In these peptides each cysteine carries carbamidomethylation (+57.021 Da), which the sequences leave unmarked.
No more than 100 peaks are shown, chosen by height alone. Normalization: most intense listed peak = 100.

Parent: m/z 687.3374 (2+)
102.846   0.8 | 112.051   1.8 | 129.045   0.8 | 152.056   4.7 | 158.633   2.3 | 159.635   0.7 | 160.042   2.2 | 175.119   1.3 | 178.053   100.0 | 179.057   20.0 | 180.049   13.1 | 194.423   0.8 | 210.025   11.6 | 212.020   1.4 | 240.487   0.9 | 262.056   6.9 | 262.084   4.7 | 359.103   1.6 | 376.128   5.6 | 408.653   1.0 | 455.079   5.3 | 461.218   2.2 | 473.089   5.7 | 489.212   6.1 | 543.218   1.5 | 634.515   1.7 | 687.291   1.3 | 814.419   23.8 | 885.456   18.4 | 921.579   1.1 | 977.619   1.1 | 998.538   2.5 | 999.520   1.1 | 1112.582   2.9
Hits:
1) M(ox)NNIAPQSPVMR, probability 90%
Modifications: oxidation on M1
Molecular formula: C56H96N18O18S2
Theoretical neutral mass: 1372.6591 Da
Error: +0.8 ppm
Matched intensity: 28%
Backbone bonds with an ion: 5 of 11
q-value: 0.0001
Protein: Uncharacterized N-acetyltransferase YjgM (yjgM, P39337)
Position in protein: 1-12
Measured neutral mass: 1372.660 Da
What each peak is: y1 at 175.119; y7 at 814.419; y8 at 885.456; y9 at 998.538; y10 at 1112.582; b2 at 262.084; b3 at 376.128; b4 at 489.212; b3-NH3 at 359.103; b5-NH3 at 543.218; a4 at 461.218

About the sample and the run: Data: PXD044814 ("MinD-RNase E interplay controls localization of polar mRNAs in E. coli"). The sample under study is from Escherichia coli. Minicells purified and lysed; anti-GFP pull-down of MS2-GFP-bound mRNA-protein complexes; on-bead trypsin digestion, C18 stage tips; nano-UPLC (Easy-nLC1000) 240-min gradient on Q Exactive Plus, HCD; MaxQuant/Perseus analysis. Recorded for this sample: strain: chi1488 (minicell-producing); material: minicells (cell poles); extract: anti-GFP pull-down of MS2-GFP-bound RNA, on-bead tryptic digest. Proteins were subjected to digestion with trypsin. Analysis was carried out on Q Exactive Plus. Processing: isotope clusters collapsed and converted to charge 1; other peaks left as measured.